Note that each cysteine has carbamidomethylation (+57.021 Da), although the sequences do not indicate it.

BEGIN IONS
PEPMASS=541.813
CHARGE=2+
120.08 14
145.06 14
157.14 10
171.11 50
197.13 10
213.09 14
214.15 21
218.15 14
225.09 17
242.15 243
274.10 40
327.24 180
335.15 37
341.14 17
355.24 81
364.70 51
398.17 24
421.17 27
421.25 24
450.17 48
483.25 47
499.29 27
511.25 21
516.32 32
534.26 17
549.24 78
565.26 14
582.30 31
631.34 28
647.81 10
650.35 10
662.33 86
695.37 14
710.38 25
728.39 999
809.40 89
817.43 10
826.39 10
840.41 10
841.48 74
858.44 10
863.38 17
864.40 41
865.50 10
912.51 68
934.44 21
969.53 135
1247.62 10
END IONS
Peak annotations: 218.15: y2+; 516.32: y5+; 631.34: y6+; 728.39: y7+; 364.70: y7++; 841.48: y8+; 912.51: y9+; 969.53: y10+; 171.11: b2+; 242.15: b3+; 355.24: b4+; 695.37: b7+; 499.29: y5-NH3+; 710.38: y7-H2O+; 214.15: a3+; 327.24: a4+; 213.09: int. PD; 398.17: int. PDQG; 511.25: int. PDQGI
Ranking:
  LGALPDQGIAK - firm
Molecular formula: C48H83N13O15
Calculated mass: 1081.6132 Da
Explained intensity: 73%
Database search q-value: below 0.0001
Source protein: Immunoglobulin binding protein 1 (IGBP1, A0A4X1VXZ5)
Neutral mass: 1081.611 Da
Order not shown by the fragments: G8-I9, A10-K11

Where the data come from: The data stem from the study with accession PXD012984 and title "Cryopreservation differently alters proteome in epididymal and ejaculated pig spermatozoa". Source organism: Sus scrofa domesticus. Experimental condition: material: spermatozoa. The peptides result from digestion with trypsin. The experiment used TripleTOF 5600 as its mass spectrometer.